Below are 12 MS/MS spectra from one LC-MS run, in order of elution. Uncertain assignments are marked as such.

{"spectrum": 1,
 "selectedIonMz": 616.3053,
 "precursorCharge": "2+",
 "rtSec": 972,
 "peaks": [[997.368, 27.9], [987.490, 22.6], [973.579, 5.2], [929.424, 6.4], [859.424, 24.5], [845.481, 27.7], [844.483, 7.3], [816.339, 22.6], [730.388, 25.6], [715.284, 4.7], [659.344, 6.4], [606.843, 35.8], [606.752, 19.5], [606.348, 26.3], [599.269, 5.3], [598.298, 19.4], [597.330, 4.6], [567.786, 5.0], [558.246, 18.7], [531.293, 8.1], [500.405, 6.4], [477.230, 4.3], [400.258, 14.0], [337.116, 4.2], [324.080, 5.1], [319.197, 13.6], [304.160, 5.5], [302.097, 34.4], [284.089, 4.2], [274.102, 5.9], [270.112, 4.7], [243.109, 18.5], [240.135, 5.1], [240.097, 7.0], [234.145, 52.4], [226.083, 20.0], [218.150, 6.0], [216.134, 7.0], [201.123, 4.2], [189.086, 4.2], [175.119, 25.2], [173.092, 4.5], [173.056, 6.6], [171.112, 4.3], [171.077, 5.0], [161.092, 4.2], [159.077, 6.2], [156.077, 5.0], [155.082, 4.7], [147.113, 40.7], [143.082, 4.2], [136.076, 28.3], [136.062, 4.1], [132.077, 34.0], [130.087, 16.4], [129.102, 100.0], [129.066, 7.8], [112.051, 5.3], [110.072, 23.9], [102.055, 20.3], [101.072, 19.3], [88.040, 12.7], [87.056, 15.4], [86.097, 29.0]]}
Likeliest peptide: NQQEAQNIER isolated at M+2 - 90%
Mods: none
Order not shown by the fragments: N1-Q2, N7-I8
Fragment matches: 86.10 is Imm-L/I, 87.06 is a1, 101.07 is Imm-Q, 102.06 is Imm-E, 175.12 is y1, 226.08 is b2-NH3, 243.11 is b2, 304.16 is y2, 531.29 is y4, 659.34 is y5, 730.39 is y6, 859.42 is y7, 987.49 is y8

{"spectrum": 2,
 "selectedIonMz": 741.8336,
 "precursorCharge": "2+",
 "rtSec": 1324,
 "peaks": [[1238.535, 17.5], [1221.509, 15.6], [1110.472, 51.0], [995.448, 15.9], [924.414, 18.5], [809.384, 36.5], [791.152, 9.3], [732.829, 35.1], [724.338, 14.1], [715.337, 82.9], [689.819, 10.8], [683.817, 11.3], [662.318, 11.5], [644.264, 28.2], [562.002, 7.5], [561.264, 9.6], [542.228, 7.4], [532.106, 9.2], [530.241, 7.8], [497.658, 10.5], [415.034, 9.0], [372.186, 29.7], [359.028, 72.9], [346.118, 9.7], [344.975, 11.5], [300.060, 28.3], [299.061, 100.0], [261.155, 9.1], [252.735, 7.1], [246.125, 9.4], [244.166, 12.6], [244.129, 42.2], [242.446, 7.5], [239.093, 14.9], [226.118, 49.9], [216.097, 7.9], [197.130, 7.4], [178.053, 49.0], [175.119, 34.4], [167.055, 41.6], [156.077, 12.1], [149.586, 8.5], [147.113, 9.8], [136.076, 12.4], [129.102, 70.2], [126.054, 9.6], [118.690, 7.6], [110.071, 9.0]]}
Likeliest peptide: DKQDADFTNSANR isolated at M+1 - 99%
Mods: none
Order not shown by the fragments: N9-N12
Fragment matches: 175.12 is y1, 226.12 is b2-H2O, 244.13 is b2, 372.19 is b3, 561.26 is y5, 662.32 is y6, 683.82 is y12²⁺, 809.38 is y7, 924.41 is y8, 995.45 is y9, 1110.47 is y10, 1221.51 is y11-NH3, 1238.54 is y11

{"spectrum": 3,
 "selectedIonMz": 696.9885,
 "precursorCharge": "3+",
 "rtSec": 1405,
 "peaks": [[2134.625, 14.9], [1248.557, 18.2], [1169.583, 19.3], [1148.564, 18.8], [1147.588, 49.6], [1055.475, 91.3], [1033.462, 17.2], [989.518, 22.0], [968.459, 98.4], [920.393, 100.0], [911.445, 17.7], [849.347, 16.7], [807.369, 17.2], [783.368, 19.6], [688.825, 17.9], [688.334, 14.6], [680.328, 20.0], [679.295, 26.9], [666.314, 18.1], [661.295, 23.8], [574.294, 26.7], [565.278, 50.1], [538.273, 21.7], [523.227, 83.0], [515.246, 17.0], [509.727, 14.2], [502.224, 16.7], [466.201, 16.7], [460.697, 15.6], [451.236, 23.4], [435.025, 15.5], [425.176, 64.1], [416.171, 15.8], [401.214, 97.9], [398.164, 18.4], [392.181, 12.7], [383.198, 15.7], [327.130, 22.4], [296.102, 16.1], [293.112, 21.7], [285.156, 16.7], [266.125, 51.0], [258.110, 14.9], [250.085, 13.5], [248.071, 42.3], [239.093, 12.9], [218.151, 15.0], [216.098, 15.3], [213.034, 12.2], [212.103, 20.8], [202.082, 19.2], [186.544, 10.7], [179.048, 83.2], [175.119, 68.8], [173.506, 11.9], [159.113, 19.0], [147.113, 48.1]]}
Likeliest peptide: HQQEPNDALSGSASQHPER isolated at M+1 - 99%
Mods: none
Order not shown by the fragments: H1-Q2, Q3-E4, P5-D7, S12-Q15, P17-E18
Fragment matches: 175.12 is y1, 212.10 is int. PN, 216.10 is int. SQ, 258.11 is int. QE, 266.13 is b2, 327.13 is int. PND, 383.20 is y3-H2O, 398.16 is int. PNDA, 401.21 is y3, 416.17 is b7-H2O²⁺, 425.18 is b7²⁺, 460.70 is b8²⁺, 523.23 is b4, 538.27 is y4, 783.37 is y15²⁺, 807.37 is y7-NH3, 849.35 is b7, 911.45 is y8, 920.39 is b8, 968.46 is y9, 1033.46 is b9, 1055.48 is y10

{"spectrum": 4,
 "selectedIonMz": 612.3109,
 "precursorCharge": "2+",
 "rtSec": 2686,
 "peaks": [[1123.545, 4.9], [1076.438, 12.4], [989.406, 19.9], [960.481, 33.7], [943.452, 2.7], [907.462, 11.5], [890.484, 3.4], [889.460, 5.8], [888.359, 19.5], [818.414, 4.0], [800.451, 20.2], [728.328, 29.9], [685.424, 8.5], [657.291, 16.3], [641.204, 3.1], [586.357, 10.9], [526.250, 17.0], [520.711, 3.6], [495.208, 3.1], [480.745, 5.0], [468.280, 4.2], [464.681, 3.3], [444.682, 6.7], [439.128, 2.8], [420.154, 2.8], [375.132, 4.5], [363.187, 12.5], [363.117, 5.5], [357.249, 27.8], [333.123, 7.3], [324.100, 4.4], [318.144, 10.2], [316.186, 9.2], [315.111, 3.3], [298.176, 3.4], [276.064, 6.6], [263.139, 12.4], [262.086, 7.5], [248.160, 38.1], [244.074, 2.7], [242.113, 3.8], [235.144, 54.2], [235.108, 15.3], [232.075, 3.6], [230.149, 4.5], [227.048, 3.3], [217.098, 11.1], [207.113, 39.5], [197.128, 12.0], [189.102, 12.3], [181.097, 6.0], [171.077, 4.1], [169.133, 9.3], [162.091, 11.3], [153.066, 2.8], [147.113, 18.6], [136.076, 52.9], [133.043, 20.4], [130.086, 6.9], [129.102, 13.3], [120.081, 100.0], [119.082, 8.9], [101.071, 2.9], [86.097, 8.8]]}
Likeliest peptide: VYC[+57.0215]DVTQPLK isolated at M+1 - 99%
Mods: carbamidomethylation on C3
Order not shown by the fragments: T6-Q7, P8-L9
Fragment matches: 86.10 is Imm-L/I, 101.07 is Imm-Q, 129.10 is y1-H2O, 130.09 is y1-NH3, 133.04 is Imm-C(cam), 136.08 is Imm-Y, 147.11 is y1, 235.14 is a2, 263.14 is b2, 357.25 is y3, 375.13 is int. C[+57.0215]DV, 439.13 is int. YC[+57.0215]D, 468.28 is y4-NH3, 480.75 is y8²⁺, 586.36 is y5, 685.42 is y6, 800.45 is y7, 943.45 is y8-NH3, 960.48 is y8, 1123.55 is y9

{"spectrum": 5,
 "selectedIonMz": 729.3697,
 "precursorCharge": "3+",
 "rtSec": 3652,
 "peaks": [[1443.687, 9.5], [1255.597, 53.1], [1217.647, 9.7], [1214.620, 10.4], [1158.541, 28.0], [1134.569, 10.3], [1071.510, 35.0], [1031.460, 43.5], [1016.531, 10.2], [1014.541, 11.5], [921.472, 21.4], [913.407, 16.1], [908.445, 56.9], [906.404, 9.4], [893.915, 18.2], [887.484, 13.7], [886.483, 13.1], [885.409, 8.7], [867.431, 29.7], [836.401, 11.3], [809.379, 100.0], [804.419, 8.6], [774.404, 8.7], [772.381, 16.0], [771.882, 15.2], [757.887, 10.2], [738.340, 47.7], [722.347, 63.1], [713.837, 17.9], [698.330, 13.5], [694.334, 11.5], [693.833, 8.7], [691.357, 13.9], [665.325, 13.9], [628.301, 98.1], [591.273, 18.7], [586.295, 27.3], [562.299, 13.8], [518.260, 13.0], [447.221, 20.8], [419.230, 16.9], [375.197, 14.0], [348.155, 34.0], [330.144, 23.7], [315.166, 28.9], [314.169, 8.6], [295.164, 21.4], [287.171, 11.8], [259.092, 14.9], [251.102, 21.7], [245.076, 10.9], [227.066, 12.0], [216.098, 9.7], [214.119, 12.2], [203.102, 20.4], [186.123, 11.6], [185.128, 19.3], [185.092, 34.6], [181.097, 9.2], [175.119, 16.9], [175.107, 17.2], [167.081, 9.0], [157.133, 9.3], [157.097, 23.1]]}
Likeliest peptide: RVESGGPPSPSGGVTELMQTAK isolated at M+1 - 60%; else other - 40%
Fragment matches: 586.30 is b6, 867.43 is b9, 921.47 is y8

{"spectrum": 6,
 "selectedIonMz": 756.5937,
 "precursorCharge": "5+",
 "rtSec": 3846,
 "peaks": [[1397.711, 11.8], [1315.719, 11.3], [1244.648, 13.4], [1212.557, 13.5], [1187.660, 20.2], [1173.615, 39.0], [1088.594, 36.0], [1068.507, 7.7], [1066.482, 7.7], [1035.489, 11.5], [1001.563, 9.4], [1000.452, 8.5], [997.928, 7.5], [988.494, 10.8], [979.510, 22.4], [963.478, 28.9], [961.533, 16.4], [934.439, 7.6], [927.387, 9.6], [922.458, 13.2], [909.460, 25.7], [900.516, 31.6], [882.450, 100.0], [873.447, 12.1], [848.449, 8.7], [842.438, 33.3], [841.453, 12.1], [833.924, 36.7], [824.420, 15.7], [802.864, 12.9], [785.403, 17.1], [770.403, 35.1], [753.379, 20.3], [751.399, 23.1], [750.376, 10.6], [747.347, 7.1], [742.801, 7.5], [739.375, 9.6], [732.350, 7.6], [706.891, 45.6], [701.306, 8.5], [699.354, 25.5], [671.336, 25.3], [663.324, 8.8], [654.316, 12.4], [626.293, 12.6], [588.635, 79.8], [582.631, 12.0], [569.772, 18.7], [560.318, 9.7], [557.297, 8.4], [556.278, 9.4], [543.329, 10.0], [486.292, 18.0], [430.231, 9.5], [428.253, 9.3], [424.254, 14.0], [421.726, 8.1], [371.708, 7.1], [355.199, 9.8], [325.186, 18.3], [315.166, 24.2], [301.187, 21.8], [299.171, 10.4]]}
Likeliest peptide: TNVIENVAPLPEKGPELPDPPATPSENKPSDNKPGK isolated at M+2 - 90%
Mods: none
Order not shown by the fragments: T1-V3, P9-L10, P11-L17, P18-D19, A22-T23, P24-K28, P29-D31, N32-K33, P34-K36
Fragment matches: 301.19 is y3, 315.17 is b3, 355.20 is int. PEK, 421.73 is y8²⁺, 428.25 is b4, 543.33 is y5, 556.28 is y16³⁺, 557.30 is b5, 588.64 is y17³⁺, 654.32 is b6-NH3, 671.34 is b6, 699.35 is y13²⁺, 753.38 is b7-NH3, 770.40 is b7, 785.40 is y15²⁺, 824.42 is b8-NH3, 833.92 is y16²⁺, 841.45 is b8, 842.44 is y8, 873.45 is y17-H2O²⁺, 882.45 is y17²⁺, 909.46 is y26³⁺, 979.51 is y28³⁺, 988.49 is y19²⁺, 1397.71 is y13

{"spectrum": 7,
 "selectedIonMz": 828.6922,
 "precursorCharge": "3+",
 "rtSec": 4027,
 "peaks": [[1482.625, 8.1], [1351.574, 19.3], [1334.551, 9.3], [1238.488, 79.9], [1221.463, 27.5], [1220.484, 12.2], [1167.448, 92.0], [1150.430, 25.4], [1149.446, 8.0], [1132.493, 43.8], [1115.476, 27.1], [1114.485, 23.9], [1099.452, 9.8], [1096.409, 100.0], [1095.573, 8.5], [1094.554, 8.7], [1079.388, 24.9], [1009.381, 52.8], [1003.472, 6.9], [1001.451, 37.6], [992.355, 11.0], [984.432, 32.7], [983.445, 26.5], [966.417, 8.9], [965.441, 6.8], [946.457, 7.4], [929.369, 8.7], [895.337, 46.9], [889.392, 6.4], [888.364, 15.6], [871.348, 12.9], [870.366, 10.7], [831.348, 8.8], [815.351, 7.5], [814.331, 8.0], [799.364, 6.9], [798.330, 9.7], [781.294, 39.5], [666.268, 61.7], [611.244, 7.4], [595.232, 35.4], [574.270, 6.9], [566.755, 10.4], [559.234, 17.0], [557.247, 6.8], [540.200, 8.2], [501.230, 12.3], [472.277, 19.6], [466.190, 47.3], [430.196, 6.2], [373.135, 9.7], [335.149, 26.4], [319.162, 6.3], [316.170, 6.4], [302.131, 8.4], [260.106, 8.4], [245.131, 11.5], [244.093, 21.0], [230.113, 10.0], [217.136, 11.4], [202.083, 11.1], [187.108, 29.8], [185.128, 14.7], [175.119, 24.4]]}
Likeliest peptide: SVDQEGNTGLMIAASNNDAEMC[+57.0215]R isolated at M+1 - 99%
Mods: carbamidomethylation on C22
Order not shown by the fragments: S1-V2, G6-T8
Fragment matches: 175.12 is y1, 185.13 is int. IA, 187.11 is b2, 202.08 is int. SN, 217.14 is int. LM-CO, 230.11 is int. AAS, 244.09 is int. DQ, 245.13 is int. LM, 302.13 is b3, 316.17 is int. MIA, 335.15 is y2, 373.14 is int. DQE, 430.20 is b4, 466.19 is y3, 540.20 is y9-NH3²⁺, 559.23 is b5, 595.23 is y4, 666.27 is y5, 781.29 is y6, 831.35 is b8, 871.35 is b9-NH3, 888.36 is b9, 895.34 is y7, 983.45 is b10-H2O, 984.43 is b10-NH3, 992.36 is y8-NH3, 1001.45 is b10, 1009.38 is y8, 1079.39 is y9-NH3, 1096.41 is y9, 1114.49 is b11-H2O, 1132.49 is b11, 1149.45 is y10-H2O, 1150.43 is y10-NH3, 1167.45 is y10, 1220.48 is y11-H2O, 1221.46 is y11-NH3, 1238.49 is y11, 1334.55 is y12-NH3, 1351.57 is y12

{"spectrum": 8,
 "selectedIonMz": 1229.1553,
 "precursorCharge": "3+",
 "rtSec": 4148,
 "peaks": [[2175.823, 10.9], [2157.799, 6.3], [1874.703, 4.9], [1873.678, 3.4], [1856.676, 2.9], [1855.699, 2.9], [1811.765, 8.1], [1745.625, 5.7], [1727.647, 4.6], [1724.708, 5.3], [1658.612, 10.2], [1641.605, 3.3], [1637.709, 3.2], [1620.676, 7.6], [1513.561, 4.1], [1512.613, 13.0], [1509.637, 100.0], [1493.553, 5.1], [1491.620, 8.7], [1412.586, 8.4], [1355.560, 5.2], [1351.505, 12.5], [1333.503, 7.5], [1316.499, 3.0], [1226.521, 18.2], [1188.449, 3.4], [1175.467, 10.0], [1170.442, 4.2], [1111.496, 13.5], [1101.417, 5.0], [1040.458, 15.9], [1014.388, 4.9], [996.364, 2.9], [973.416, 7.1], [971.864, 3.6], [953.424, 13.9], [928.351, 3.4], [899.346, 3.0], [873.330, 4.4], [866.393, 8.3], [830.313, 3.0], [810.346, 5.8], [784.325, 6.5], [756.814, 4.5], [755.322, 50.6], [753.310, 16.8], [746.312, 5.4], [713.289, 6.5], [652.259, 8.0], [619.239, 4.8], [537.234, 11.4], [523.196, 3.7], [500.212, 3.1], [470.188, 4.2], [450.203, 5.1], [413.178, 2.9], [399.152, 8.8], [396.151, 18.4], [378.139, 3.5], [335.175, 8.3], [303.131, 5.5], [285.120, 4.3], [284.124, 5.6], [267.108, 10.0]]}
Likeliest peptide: EHEPGYADDSSYC[+57.0215]FSQSSQPGEDASSLTDSDGMK isolated at M+1 - 99%
Mods: carbamidomethylation on C13
Order not shown by the fragments: E1-H2, P4-Y6, C13-F14, G32-K34
Fragment matches: 267.11 is b2, 284.12 is int. EPG, 285.12 is int. SQS-H2O, 303.13 is int. SQS, 335.18 is y3, 378.14 is b3-H2O, 396.15 is b3, 399.15 is int. PGED, 450.20 is y4, 470.19 is int. PGEDA, 523.20 is int. C[+57.0215]FSQ, 537.23 is y5, 619.24 is int. PGYADD, 652.26 is y6, 713.29 is b6, 746.31 is y15-H2O²⁺, 753.31 is y7, 755.32 is y15²⁺, 784.33 is b7, 810.35 is y16-H2O²⁺, 866.39 is y8, 873.33 is b15²⁺, 899.35 is b8, 928.35 is b16-H2O²⁺, 953.42 is y9, 971.86 is b17-H2O²⁺, 996.36 is b9-H2O, 1014.39 is b9, 1040.46 is y10, 1101.42 is b10, 1111.50 is y11, 1170.44 is b11-H2O, 1188.45 is b11, 1226.52 is y12, 1333.50 is b12-H2O, 1351.51 is b12, 1355.56 is y13, 1412.59 is y14, 1491.62 is y15-H2O, 1509.64 is y15, 1620.68 is y16-NH3, 1637.71 is y16, 1658.61 is b14, 1724.71 is y17, 1727.65 is b15-H2O, 1745.63 is b15, 1811.77 is y18, 1855.70 is b16-H2O, 1856.68 is b16-NH3, 1873.68 is b16, 2157.80 is b19-H2O, 2175.82 is b19

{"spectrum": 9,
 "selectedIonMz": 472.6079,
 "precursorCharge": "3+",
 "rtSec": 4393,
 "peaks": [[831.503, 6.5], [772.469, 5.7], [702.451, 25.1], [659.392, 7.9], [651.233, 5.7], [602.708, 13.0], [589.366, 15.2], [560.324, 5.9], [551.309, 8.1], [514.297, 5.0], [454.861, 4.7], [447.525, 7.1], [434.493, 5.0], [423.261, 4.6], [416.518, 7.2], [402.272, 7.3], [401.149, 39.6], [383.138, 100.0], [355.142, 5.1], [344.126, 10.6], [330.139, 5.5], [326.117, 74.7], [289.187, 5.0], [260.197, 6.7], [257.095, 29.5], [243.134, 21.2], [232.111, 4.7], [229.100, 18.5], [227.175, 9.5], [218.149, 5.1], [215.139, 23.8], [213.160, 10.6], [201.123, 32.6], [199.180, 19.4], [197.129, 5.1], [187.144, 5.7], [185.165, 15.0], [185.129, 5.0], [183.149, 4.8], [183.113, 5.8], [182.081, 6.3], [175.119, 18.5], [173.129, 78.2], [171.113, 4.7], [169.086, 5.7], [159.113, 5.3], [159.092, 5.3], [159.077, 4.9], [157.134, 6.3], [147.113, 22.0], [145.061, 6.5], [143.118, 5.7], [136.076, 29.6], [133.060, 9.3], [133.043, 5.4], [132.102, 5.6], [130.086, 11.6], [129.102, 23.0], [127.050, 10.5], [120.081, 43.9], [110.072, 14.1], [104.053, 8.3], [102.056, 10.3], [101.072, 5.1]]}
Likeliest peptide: SLLSGNAIVHYLK isolated at M+1 - 99%
Mods: none
Order not shown by the fragments: S1-L2, S4-A7
Fragment matches: 110.07 is Imm-H, 129.10 is y1-H2O, 130.09 is y1-NH3, 136.08 is Imm-Y, 147.11 is y1, 173.13 is a2, 183.11 is b2-H2O, 201.12 is b2, 260.20 is y2, 330.14 is int. SGNA, 423.26 is y3, 551.31 is y10²⁺, 560.32 is y4, 659.39 is y5, 772.47 is y6

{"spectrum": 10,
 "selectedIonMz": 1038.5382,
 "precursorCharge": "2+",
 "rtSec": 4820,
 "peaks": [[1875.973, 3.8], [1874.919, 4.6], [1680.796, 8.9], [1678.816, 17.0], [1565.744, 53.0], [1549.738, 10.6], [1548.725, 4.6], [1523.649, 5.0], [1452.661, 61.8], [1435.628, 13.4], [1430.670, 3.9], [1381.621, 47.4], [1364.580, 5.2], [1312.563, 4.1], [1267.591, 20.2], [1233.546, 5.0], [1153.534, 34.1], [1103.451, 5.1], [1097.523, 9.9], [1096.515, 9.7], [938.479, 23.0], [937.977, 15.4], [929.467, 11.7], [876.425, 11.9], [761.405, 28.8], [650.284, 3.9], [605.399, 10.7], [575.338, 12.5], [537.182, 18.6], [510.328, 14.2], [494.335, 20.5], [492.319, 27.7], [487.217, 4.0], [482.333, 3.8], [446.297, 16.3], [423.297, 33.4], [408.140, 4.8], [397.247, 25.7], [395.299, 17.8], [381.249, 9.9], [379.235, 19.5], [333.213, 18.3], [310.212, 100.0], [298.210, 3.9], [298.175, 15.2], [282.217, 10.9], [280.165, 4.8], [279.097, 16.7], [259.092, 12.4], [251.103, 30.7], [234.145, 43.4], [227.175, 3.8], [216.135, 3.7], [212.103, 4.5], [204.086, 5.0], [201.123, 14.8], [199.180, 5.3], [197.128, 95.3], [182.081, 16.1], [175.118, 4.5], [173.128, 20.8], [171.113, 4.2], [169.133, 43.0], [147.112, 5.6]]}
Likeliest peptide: SIPVIIANNGGYDGEELVSK isolated at M+1 - 99%
Mods: none
Order not shown by the fragments: S1-I2, G11-Y12, G14-E15
Fragment matches: 147.11 is y1, 169.13 is int. PV-CO, 173.13 is a2, 197.13 is int. PV, 199.18 is int. II-CO, 201.12 is b2, 216.14 is y2-H2O, 227.18 is int. II, 234.15 is y2, 251.10 is int. YD-CO, 259.09 is int. EE, 279.10 is int. YD, 280.17 is b3-H2O, 298.18 is b3, 298.21 is int. IIA, 310.21 is int. IPV, 333.21 is y3, 379.24 is b4-H2O, 397.25 is b4, 423.30 is int. IPVI, 446.30 is y4, 482.33 is a5, 492.32 is b5-H2O, 494.34 is int. PVIIA, 510.33 is b5, 575.34 is y5, 605.40 is b6-H2O, 761.41 is y7, 876.43 is y8, 929.47 is y18-NH3²⁺, 937.98 is y18²⁺, 938.48 is y18²⁺ iso1, 1096.52 is y10, 1097.52 is y10 iso1, 1153.53 is y11, 1267.59 is y12, 1381.62 is y13, 1435.63 is y14-NH3, 1452.66 is y14, 1548.73 is y15-NH3, 1549.74 is y15-NH3 iso1, 1565.74 is y15, 1678.82 is y16

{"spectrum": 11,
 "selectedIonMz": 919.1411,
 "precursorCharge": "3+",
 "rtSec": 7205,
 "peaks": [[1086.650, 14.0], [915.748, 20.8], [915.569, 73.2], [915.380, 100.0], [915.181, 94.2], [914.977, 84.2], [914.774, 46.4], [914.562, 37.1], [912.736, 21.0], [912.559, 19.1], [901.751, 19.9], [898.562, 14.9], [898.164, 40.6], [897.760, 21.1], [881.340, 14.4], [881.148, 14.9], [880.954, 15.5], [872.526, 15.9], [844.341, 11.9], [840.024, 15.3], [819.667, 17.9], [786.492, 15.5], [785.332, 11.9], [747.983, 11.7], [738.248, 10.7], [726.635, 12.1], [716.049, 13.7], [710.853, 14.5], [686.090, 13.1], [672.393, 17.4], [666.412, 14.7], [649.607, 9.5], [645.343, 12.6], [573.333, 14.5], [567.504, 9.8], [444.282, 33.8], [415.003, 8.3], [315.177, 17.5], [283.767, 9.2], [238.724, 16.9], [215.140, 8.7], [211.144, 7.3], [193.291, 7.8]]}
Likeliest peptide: IAESEHEWLSNMQLLTSLVEPLSK isolated at M+1 - 60%; else other - 40%
Fragment matches: 444.28 is y4, 573.33 is y5, 672.39 is y6, 872.53 is y8, 1086.65 is y10

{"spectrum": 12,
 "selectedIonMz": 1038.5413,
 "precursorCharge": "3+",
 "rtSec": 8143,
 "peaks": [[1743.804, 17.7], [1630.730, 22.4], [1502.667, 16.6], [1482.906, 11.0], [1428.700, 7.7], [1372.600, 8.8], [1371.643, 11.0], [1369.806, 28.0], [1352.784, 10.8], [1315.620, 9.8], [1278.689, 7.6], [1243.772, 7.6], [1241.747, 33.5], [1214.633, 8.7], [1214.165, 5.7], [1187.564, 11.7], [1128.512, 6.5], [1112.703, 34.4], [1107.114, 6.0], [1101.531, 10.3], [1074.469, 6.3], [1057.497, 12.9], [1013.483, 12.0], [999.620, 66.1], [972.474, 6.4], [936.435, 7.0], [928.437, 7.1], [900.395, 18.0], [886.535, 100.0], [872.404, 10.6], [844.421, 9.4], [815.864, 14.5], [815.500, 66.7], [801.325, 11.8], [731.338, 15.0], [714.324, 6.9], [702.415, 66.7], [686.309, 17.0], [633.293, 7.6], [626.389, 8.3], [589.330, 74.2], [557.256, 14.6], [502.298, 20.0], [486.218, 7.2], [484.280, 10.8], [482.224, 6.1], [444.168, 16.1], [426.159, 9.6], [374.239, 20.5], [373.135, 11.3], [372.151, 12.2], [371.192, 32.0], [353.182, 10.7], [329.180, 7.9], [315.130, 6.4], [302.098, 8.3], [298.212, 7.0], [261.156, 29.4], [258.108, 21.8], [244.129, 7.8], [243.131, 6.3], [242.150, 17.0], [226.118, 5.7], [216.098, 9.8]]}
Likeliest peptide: ADEGALEDVLDKDMQIQELLAIISQLNK isolated at M+1 - 99%
Mods: none
Order not shown by the fragments: A1-G4, K12-M14, N27-K28
Fragment matches: 216.10 is int. SQ, 242.15 is int. QI, 244.13 is y2-NH3, 258.11 is int. QE, 261.16 is y2, 298.21 is int. LLA, 302.10 is int. DEG, 329.18 is int. ISQ, 353.18 is int. IQE-H2O, 371.19 is int. IQE, 373.14 is b4, 374.24 is y3, 426.16 is b5-H2O, 444.17 is b5, 484.28 is int. IQEL, 502.30 is y4, 557.26 is b6, 589.33 is y5, 702.42 is y6, 801.33 is b8, 815.50 is y7, 815.86 is b15²⁺, 872.40 is b16²⁺, 886.54 is y8, 900.40 is b9, 936.44 is b17²⁺, 999.62 is y9, 1013.48 is b10, 1057.50 is b19²⁺, 1107.11 is y19²⁺, 1112.70 is y10, 1128.51 is b11, 1214.17 is y21²⁺, 1241.75 is y11, 1278.69 is y22²⁺, 1352.78 is y12-NH3, 1369.81 is y12, 1502.67 is b14, 1630.73 is b15, 1743.80 is b16

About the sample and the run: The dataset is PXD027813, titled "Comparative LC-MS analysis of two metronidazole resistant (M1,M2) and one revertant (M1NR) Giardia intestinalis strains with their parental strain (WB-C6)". The origin of the sample is Giardia lamblia ATCC 50803. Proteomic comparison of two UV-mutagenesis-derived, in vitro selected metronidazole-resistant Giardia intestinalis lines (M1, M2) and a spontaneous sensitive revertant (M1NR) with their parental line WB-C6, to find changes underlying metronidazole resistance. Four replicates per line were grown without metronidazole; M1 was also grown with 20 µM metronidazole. Proteins were subjected to digestion with trypsin. Instrument: Q Exactive Plus, HCD.